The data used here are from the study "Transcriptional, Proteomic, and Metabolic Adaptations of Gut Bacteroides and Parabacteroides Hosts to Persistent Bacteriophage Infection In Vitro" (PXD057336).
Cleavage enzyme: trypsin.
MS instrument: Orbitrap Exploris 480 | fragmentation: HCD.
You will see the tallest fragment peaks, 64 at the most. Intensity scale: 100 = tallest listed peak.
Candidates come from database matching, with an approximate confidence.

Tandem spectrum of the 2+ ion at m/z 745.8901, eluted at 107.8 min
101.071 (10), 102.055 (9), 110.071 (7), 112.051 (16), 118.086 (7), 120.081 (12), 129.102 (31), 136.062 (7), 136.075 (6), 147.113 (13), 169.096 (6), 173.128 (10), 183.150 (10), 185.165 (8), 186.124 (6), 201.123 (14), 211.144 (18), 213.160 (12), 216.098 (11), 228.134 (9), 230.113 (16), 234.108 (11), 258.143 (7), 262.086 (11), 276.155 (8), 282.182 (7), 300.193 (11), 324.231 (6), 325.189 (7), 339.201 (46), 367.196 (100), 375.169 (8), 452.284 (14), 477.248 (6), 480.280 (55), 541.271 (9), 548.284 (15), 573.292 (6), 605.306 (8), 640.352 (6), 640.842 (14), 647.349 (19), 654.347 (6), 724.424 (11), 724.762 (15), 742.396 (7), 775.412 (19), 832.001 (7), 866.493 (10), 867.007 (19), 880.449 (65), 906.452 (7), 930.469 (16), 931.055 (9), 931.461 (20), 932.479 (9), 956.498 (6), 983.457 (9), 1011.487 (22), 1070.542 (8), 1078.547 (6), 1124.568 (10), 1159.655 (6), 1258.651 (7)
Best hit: [Gln->pyro-Glu]-QGVVLMPELHAVQS (good)
Modified residues: cyclisation to pyroglutamate on the N-terminus; Molecular formula: C66H107N17O20S; Precursor mass error: +3.9 ppm; Matched intensity: 46%; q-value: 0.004; Protein: Phosphoenolpyruvate synthase (DWX27_20690, A0AAQ0LJR5); Residues: 981-994; Taxon: Bacteroides intestinalis; Measured neutral mass: 1489.766 Da; Residues whose order the peaks leave open: Q1-V4, P7-L9, H10-V12, Q13-S14
What each peak is: 101.071 is imm. Q, 102.055 is imm. E, 110.071 is imm. H, 216.098 is y2-18, 234.108 is y2, 339.201 is a4, 367.196 is b4, 452.284 is a5, 480.280 is b5, 541.271 is y5, 548.284 is int. PELHA, 647.349 is int. PELHAV, 880.449 is y8, 932.479 is b9-18, 1011.487 is y9, 1124.568 is y10